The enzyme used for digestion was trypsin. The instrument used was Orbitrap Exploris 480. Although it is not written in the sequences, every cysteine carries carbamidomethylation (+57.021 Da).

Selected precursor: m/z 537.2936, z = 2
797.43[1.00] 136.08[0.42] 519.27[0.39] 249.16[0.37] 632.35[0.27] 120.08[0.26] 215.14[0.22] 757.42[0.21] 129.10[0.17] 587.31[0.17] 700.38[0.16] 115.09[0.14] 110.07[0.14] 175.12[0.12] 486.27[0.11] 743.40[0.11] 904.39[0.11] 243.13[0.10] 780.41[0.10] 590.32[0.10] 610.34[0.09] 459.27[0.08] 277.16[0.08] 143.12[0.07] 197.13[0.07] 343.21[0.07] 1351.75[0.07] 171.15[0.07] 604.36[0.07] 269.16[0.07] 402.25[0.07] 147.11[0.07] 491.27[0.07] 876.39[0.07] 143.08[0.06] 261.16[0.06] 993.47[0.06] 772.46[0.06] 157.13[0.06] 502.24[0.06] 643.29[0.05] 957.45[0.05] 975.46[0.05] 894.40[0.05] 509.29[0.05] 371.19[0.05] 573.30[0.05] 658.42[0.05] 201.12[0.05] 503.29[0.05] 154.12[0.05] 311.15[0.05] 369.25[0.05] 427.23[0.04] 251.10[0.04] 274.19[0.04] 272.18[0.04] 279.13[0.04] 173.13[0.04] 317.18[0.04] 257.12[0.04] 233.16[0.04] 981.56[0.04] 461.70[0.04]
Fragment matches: 700.38 y6 | 797.43 y7 | 277.16 b2 | 261.16 y2-H2O | 257.12 y4-NH3^2+ | 780.41 y7-NH3 | 249.16 a2 | 519.27 internal PGLNH | 632.35 internal PGLNHL | 110.07 immonium H | 120.08 immonium F | 136.08 immonium Y
Candidate: LYPGLNHLF
Match confidence: speculative, 30%
Next best: anything else - fair, 70%